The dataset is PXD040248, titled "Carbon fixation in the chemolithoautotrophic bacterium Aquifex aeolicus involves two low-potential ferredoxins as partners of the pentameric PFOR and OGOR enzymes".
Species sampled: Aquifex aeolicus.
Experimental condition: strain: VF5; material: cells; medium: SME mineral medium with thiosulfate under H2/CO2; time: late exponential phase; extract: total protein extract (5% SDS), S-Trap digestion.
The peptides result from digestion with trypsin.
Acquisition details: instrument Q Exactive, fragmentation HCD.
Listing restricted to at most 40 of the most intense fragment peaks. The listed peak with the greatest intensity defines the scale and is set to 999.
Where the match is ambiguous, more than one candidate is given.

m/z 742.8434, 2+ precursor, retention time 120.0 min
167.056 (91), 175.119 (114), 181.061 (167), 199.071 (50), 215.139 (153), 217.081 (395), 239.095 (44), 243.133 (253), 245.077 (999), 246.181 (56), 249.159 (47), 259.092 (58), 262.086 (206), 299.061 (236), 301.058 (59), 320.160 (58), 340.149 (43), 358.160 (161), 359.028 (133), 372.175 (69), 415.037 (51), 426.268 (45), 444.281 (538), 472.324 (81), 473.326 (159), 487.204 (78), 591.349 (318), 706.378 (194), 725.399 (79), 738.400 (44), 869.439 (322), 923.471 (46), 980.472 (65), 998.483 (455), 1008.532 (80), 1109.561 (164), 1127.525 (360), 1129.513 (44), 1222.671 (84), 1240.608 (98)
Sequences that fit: {"DELEEYDFPTVK": "secure, 99%"}
Formula: C67H97N13O25
Precursor error: +0.3 ppm
Share of listed intensity explained: 70%
Bond coverage: 8 of 11
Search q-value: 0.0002
Source protein: NADH dehydrogenase I chain G (nuoG, O66748)
Protein positions: 353-364
Peptide ends: one end was not made by the enzyme
Order not fixed by the main ion series: D1-E2, P9-T10, V11-K12
What each peak is:
167.056 91 ?
175.119 114 ?
181.061 167 ?
199.071 50 ?
215.139 153 internal EL-28
217.081 395 a2
239.095 44 ?
243.133 253 internal EL
245.077 999 b2
246.181 56 y2
249.159 47 ?
259.092 58 internal EE
262.086 206 ?
299.061 236 ?
301.058 59 ?
320.160 58 ?
340.149 43 b3-18
358.160 161 b3
359.028 133 ?
372.175 69 internal ELE
415.037 51 ?
426.268 45 y4-18
444.281 538 y4
472.324 81 ?
473.326 159 ?
487.204 78 b4
591.349 318 y5
706.378 194 y6
725.399 79 ?
738.400 44 ?
869.439 322 y7
923.471 46 ?
980.472 65 y8-18
998.483 455 y8
1008.532 80 ?
1109.561 164 ?
1127.525 360 y9
1129.513 44 ?
1222.671 84 ?
1240.608 98 y10